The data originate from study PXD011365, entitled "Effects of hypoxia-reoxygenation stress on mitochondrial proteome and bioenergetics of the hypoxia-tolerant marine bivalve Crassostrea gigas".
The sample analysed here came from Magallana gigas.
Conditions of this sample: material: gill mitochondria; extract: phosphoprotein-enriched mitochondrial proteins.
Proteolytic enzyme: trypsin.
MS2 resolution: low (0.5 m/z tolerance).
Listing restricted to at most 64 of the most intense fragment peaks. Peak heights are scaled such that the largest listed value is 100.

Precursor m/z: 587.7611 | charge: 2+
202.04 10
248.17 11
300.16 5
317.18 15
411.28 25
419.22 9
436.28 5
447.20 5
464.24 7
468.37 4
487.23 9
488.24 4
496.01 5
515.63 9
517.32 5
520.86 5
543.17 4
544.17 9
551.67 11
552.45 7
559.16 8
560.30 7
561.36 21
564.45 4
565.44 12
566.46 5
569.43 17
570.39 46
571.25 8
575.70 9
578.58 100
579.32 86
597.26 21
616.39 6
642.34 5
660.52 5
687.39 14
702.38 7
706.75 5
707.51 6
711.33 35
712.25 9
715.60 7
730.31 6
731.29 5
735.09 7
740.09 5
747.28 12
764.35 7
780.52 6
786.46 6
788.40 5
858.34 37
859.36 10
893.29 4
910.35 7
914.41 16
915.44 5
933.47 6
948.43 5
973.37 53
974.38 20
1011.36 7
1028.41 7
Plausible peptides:
  SNDFNWYTK	0.99
Cleavages seen: 8 of 8
Residues the ladder does not order: none
Assigned peaks:
mz,ion
202.04,b2
248.17,y2
300.16,b3-NH3
317.18,b3
411.28,y3
447.20,b4-NH3
464.24,b4
487.23,y7++
544.17,y8++
578.58,parent-H2O++
597.26,y4
711.33,y5
712.25,y5 13C
747.28,b6-NH3
764.35,b6
858.34,y6
859.36,y6 13C
910.35,b7-NH3
973.37,y7
974.38,y7 13C
1011.36,b8-NH3
1028.41,b8